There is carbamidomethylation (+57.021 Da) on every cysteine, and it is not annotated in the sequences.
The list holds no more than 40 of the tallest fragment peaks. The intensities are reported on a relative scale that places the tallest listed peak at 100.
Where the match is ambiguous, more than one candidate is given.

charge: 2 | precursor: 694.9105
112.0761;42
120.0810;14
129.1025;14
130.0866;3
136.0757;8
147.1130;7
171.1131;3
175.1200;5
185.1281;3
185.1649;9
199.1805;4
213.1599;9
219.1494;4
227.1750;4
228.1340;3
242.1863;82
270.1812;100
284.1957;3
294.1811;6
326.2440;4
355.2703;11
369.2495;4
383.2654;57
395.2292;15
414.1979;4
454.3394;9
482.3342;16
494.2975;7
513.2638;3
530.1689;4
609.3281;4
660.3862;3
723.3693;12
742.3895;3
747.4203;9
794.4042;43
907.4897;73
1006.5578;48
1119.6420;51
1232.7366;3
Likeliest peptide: K(+27.99)LLVIANDVTFK - 90%
Monoisotopic mass: 1387.8075 Da; Error: -0.8 ppm; Precursor neutral mass: 1387.806 Da
Marked peaks:
b2: 270.18
a2: 242.19
y8: 907.49
b3: 383.27
y10: 1119.64
y9: 1006.56
y7: 794.40
b4: 482.33
y3: 395.23
a1: 129.10
Imm-F: 120.08
y6: 723.37
a3: 355.27
a4: 454.34
LV-28 internal: 185.16
LV internal: 213.16
y1: 147.11
y4: 494.30
y2: 294.18
LL internal: 227.18
LLV internal: 326.24
IAND internal: 414.20
y5: 609.33
LL-28 internal: 199.18
VIA internal: 284.20
y11: 1232.74
IA internal: 185.13
y1-17: 130.09

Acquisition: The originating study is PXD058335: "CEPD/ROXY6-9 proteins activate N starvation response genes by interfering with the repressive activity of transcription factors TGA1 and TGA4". Source species: Arabidopsis thaliana. Roots labeled with 150 µM biotin for 1 h; streptavidin bead enrichment of biotinylated proteins, SDS-PAGE in-gel trypsin digest, C18 StageTip cleanup; nanoLC-MS/MS on Q Exactive HF, DDA top10 HCD. Sample details: strain: Col-0; material: root; treatment: biotin 150 µM, 1 h; extract: streptavidin pull-down of biotinylated proteins. Peptides were produced with trypsin as the protease. Instrument: Q Exactive HF. Fragment peaks have been charge-reduced to 1+ wherever their charge could be determined.